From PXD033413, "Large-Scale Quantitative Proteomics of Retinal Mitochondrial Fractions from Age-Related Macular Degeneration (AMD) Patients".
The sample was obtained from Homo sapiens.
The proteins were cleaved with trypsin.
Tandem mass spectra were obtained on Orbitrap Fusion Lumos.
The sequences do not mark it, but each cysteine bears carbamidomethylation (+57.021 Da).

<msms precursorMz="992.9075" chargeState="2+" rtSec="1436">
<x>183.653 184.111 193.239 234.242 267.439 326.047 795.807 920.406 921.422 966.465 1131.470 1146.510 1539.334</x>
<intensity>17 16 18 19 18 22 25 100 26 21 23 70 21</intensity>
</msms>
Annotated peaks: 920.406 [y9], 1146.510 [y11]
Ranked matches:
1) DQGPDGGPDPEPGSNSDSTR (0.60)
Observed mass: 1983.800 Da